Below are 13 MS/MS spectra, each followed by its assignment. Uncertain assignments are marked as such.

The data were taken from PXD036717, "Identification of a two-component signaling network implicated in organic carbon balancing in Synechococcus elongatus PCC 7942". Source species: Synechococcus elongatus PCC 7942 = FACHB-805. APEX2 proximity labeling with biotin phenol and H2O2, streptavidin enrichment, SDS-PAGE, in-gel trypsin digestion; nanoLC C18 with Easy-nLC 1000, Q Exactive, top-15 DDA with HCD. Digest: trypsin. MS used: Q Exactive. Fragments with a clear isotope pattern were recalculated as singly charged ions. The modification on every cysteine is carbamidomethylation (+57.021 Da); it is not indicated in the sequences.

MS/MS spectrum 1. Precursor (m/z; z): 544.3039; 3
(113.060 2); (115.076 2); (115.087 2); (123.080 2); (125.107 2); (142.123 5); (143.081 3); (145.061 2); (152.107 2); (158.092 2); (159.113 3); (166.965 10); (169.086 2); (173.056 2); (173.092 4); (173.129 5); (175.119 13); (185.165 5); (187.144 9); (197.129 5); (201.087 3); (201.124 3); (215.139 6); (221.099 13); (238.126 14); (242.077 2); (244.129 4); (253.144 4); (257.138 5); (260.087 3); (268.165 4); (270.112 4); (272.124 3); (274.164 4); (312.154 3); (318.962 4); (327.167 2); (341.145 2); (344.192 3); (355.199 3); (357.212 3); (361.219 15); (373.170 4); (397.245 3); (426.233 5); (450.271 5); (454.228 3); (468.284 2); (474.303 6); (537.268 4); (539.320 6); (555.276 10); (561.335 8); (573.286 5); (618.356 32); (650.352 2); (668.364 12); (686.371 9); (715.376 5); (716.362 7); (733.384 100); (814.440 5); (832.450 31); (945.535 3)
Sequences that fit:
1) LLIYGASNRGSGVPAR [low]
Assigned peaks: {"b8": 832.450, "y1": 175.119, "b8-H2O": 814.440, "y1-NH3": 158.092}

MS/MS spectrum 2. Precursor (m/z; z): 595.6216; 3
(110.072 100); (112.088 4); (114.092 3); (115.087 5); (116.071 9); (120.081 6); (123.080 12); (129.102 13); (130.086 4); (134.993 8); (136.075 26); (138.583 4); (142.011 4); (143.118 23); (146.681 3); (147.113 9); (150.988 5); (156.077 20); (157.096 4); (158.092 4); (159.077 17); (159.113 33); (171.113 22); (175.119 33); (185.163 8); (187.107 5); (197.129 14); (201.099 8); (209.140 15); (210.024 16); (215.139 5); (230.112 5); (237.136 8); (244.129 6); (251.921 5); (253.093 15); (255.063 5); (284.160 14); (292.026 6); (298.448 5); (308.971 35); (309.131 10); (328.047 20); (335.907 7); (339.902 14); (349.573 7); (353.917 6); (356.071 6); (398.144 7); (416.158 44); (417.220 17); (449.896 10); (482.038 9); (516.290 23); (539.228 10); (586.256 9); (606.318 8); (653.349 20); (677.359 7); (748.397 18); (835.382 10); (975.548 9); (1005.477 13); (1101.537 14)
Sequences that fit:
1) YDHVAVGTGTMHVNQR [high]
Precursor mass error: +0.3 ppm
Cleavages seen: 6 of 15
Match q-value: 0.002
Protein: Geranylgeranyl reductase (Synpcc7942_0385, Q31RA2)
Organism: Synechococcus elongatus
Order not fixed by the main ion series: Y1-H3, V4-A5, V6-M11, N14-Q15
Assigned peaks: {"imm H": 110.072, "b3": 416.158, "y1": 175.119, "imm Y": 136.075, "y4": 516.290, "y5": 653.349, "y3": 417.220, "b5": 586.256, "b3-H2O": 398.144, "imm R-NH3": 112.088, "y1-NH3": 158.092}

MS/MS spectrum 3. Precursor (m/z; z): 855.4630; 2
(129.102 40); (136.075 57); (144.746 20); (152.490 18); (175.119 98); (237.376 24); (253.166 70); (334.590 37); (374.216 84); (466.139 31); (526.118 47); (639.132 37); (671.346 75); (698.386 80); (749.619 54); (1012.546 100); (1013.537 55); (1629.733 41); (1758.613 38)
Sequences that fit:
1) LRLEADEVLPAEAQR [high]
Precursor mass error: +0.4 ppm
Cleavages seen: 4 of 14
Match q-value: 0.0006
Protein: Band 7 protein (SEA0026, Q54705)
Organism: Synechococcus elongatus
Order not fixed by the main ion series: L1-D6, E7-L9, P10-E12, A13-Q14
Assigned peaks: {"y9": 1012.546, "y1": 175.119, "y3": 374.216, "b6": 698.386, "y6": 671.346, "b2-NH3": 253.166}

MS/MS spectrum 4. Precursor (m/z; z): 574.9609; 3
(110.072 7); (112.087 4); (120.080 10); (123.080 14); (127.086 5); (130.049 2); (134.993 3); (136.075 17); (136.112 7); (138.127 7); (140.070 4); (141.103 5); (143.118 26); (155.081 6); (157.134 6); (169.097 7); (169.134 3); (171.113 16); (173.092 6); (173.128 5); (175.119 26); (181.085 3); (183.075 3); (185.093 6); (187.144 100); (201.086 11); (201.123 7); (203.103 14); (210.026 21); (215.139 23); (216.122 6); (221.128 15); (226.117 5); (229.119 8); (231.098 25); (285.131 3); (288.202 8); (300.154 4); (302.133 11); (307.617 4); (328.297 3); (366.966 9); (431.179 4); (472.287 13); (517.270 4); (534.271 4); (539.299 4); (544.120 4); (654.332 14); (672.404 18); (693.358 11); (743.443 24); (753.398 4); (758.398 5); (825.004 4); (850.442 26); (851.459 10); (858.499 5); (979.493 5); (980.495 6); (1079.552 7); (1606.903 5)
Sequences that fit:
1) TLTEAEVEPVHDQVR [very high]
Precursor mass error: +1.4 ppm
Cleavages seen: 7 of 14
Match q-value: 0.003
Order not fixed by the main ion series: T1-L2, T3-V7, D12-V14
Assigned peaks: {"a2": 187.144, "y7": 850.442, "y1": 175.119, "b2": 215.139, "y5": 654.332, "internal TEA": 302.133, "imm H": 110.072, "y8 13C": 980.495, "y8": 979.493, "y4": 517.270, "imm R-NH3": 112.087, "y6": 753.398, "internal TEAE": 431.179, "internal AEV": 300.154}

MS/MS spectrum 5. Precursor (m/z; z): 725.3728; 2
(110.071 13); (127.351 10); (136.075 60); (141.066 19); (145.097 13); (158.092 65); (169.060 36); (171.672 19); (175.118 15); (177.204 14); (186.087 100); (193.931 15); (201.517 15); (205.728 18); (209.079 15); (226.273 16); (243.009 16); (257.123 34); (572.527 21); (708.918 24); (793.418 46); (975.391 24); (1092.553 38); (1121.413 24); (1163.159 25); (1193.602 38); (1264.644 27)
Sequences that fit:
1) NAATGEINVIYER [high]
Precursor mass error: +3.5 ppm
Cleavages seen: 5 of 12
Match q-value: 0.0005
Order not fixed by the main ion series: N1-A2, G5-I7, N8-E12
Assigned peaks: {"b2": 186.087, "a2": 158.092, "imm Y": 136.075, "y6": 793.418, "y10": 1193.602, "y9": 1092.553, "b2-NH3": 169.060, "b3": 257.123, "y11": 1264.644, "y1": 175.118}

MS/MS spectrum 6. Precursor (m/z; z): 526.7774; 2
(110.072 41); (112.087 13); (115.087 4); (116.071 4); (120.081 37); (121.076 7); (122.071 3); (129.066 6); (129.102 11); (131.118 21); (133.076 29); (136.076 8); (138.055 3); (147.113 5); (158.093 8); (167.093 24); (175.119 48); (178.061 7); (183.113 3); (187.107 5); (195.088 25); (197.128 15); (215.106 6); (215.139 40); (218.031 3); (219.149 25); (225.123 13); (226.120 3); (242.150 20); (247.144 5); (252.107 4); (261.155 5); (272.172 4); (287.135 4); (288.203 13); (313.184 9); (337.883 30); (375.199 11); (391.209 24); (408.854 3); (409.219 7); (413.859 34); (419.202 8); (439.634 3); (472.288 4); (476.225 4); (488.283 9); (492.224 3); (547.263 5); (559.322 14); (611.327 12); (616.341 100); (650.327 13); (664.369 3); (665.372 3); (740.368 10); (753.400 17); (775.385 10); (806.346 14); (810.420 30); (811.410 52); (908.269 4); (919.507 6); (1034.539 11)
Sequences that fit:
1) EIGHGALAER [high]
Precursor mass error: -0.8 ppm
Cleavages seen: 7 of 9
Order not fixed by the main ion series: E1-I2, A8-E9
Assigned peaks: {"y6": 616.341, "y1": 175.119, "imm H": 110.072, "a2": 215.139, "y8": 810.420, "y7": 753.400, "y5": 559.322, "imm R-NH3": 112.087, "b2-H2O": 225.123, "y3": 375.199, "y4": 488.283, "y1-NH3": 158.093, "b4-H2O": 419.202, "b6-H2O": 547.263, "b5-H2O": 476.225, "y2-NH3": 287.135, "internal GHG": 252.107}
Likely interfering peptide: LQAEGHELR (2+), giving b2 242.150, y2 288.203, b3 313.184, y5 611.327, y6 740.368, y7 811.410

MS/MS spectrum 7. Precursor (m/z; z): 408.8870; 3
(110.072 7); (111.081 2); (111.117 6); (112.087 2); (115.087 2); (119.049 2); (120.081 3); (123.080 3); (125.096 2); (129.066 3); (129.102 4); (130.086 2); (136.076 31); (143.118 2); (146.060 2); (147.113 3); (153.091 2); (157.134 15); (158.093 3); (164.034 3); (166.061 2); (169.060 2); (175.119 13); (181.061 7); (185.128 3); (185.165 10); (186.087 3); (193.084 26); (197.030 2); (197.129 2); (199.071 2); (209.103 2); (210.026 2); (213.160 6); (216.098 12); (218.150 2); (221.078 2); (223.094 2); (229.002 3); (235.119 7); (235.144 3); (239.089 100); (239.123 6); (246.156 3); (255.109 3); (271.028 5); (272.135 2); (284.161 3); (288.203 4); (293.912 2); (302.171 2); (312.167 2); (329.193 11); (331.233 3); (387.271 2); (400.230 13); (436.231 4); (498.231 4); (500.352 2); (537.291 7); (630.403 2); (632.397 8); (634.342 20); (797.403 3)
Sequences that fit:
1) SQLVYPHAPGR [very high]
Precursor mass error: -1.6 ppm
Cleavages seen: 7 of 10
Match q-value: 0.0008
Order not fixed by the main ion series: S1-Q2, L3-V4, P9-G10
Assigned peaks: {"imm Y": 136.076, "y6": 634.342, "y1": 175.119, "y4": 400.230, "b2": 216.098, "y3": 329.193, "imm H": 110.072, "y5": 537.291, "y7": 797.403, "y1-NH3": 158.093, "b2-NH3": 199.071, "imm R-NH3": 112.087, "y3-NH3": 312.167}

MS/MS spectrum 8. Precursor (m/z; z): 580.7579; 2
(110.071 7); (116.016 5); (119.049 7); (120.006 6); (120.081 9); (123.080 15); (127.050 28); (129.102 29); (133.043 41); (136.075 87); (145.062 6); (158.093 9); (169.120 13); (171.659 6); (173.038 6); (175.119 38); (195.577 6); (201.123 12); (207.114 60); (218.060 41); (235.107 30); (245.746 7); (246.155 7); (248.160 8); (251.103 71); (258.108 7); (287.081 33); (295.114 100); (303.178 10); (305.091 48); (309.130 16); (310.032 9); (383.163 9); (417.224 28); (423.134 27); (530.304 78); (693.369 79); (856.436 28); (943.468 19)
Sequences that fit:
1) CGSYYINQR [high]
Precursor mass error: -5.9 ppm
Cleavages seen: 7 of 8
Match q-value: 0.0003
Order not fixed by the main ion series: C1-G2
Assigned peaks: {"imm Y": 136.075, "y5": 693.369, "y4": 530.304, "internal SY": 251.103, "b3": 305.091, "a1": 133.043, "b2": 218.060, "y1": 175.119, "b3-H2O": 287.081, "internal GS-H2O": 127.050, "y3": 417.224, "y6": 856.436, "y7": 943.468, "y2": 303.178, "y1-NH3": 158.093, "internal GS": 145.062}

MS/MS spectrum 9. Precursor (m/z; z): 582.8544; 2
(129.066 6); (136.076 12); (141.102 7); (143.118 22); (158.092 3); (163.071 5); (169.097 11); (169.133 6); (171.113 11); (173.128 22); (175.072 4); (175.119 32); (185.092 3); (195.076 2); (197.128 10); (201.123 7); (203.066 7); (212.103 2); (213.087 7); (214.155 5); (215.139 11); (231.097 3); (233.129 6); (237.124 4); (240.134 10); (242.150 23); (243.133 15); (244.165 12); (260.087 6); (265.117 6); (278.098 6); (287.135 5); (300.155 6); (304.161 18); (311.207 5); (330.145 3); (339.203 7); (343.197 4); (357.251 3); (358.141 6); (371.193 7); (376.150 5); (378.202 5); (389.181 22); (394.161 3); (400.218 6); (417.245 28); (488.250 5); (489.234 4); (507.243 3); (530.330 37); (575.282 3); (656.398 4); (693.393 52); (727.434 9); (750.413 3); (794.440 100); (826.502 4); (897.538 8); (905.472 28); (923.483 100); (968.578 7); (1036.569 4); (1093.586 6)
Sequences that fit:
1) VPAAVAALDLPK [high]
Precursor mass error: +2.4 ppm
Cleavages seen: 7 of 11
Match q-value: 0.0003
Protein: DhnA (SEB0018, Q935X8)
Organism: Synechococcus elongatus
Order not fixed by the main ion series: V1-P2, A7-D9, P11-K12
Assigned peaks: {"y2": 244.165, "b2": 197.128, "y7": 727.434, "y9": 897.538, "b4": 339.203, "y10": 968.578, "a2": 169.133, "a4": 311.207, "y8": 826.502, "y6": 656.398, "y3": 357.251}

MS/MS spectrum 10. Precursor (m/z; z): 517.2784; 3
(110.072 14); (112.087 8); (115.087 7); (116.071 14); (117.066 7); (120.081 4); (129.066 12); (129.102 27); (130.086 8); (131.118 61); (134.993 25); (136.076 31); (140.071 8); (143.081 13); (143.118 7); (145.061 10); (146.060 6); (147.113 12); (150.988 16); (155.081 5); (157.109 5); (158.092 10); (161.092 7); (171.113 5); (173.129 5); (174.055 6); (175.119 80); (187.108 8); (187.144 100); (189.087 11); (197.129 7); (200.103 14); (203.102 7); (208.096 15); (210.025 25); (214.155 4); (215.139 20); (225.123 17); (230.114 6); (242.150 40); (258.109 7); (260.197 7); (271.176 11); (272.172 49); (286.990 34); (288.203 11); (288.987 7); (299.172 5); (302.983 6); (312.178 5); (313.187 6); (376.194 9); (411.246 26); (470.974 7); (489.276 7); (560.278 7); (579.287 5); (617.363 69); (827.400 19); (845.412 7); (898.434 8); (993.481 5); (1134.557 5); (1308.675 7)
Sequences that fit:
1) LQAAGVVNDRDVHR [high]
Precursor mass error: +0.8 ppm
Cleavages seen: 5 of 13
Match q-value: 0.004
Protein: Uncharacterized protein (Synpcc7942_1281, Q31NQ8)
Organism: Synechococcus elongatus
Order not fixed by the main ion series: L1-Q2, A4-D11
Assigned peaks: {"y1": 175.119, "b2": 242.150, "y3": 411.246, "b2-NH3": 225.123, "imm H": 110.072, "internal AAG": 200.103, "y1-NH3": 158.092, "imm R-NH3": 112.087, "y12": 1308.675, "b3": 313.187, "y8-NH3": 993.481, "internal AAGV": 299.172, "y2": 312.178, "y1-H2O": 157.109, "a2": 214.155}

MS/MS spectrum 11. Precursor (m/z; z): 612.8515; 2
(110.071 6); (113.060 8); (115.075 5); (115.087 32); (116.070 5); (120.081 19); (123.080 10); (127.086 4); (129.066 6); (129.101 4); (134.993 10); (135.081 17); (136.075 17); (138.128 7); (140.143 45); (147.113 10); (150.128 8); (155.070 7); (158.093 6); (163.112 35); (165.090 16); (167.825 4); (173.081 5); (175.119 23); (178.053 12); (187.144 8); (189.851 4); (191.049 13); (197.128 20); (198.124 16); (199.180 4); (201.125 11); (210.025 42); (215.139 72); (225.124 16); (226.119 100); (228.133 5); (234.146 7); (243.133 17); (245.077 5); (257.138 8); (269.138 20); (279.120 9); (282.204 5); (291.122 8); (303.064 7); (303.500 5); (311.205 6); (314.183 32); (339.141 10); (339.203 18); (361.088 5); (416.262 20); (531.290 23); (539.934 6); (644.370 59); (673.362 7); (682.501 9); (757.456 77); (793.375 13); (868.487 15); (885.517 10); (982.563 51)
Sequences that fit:
1) ELPQILDQLR [very high]
Precursor mass error: +0.9 ppm
Cleavages seen: 7 of 9
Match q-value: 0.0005
Order not fixed by the main ion series: E1-L2, Q8-L9
Assigned peaks: {"y6": 757.456, "a2": 215.139, "y5": 644.370, "y8": 982.563, "y1": 175.119, "y4": 531.290, "y3": 416.262, "internal LPQ": 339.203, "b2": 243.133, "b2-H2O": 225.124, "y7-NH3": 868.487, "y7": 885.517, "y1-NH3": 158.093}

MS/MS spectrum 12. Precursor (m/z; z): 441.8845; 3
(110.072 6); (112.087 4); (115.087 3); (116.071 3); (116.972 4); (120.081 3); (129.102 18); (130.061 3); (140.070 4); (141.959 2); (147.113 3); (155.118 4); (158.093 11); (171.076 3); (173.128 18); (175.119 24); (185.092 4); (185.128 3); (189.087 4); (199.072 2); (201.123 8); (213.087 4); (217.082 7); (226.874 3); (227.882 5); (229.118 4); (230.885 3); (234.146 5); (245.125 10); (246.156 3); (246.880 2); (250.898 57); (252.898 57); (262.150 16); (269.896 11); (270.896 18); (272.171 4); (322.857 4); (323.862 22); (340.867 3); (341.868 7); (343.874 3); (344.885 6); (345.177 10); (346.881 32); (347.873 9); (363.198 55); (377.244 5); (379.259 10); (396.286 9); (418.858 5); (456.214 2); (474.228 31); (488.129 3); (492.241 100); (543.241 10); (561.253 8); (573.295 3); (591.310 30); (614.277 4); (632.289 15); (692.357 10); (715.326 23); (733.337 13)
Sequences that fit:
1) KTDESATVETSR [very high]
Precursor mass error: +0.2 ppm
Cleavages seen: 8 of 11
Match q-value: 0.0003
Protein: Valine--tRNA ligase (valS, Q5N3J4)
Organism: Synechococcus sp.
Order not fixed by the main ion series: K1-D3, E4-S5
Assigned peaks: {"y4": 492.241, "y3": 363.198, "y4-H2O": 474.228, "y5": 591.310, "y1": 175.119, "b7-H2O": 715.326, "internal TV-CO": 173.128, "y2": 262.150, "b6": 632.289, "b7": 733.337, "y1-NH3": 158.093, "y2-NH3": 245.125, "b5-H2O": 543.241, "y6": 692.357, "b3": 345.177, "b5": 561.253, "internal TV": 201.123, "internal TD": 217.082, "internal VE": 229.118, "b6-H2O": 614.277, "internal TS": 189.087, "imm R-NH3": 112.087, "y5-H2O": 573.295, "internal TS-H2O": 171.076, "internal TD-H2O": 199.072, "b4-H2O": 456.214}

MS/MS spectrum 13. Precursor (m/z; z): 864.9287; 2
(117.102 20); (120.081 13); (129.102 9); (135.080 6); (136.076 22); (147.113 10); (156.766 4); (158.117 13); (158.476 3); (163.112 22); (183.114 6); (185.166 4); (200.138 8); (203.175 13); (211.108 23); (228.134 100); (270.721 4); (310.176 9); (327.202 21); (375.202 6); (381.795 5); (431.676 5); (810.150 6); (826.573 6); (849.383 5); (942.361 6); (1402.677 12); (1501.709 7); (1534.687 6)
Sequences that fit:
1) VQVFMQDVEETLYK [high]
Precursor mass error: -0.7 ppm
Cleavages seen: 4 of 13
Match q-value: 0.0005
Order not fixed by the main ion series: V1-Q2, F4-L12
Assigned peaks: {"b2": 228.134, "b2-NH3": 211.108, "imm Y": 136.076, "b3": 327.202, "imm F": 120.081, "y1": 147.113, "y1-H2O": 129.102, "y2": 310.176, "a2": 200.138, "y12": 1501.709, "internal QVF": 375.202}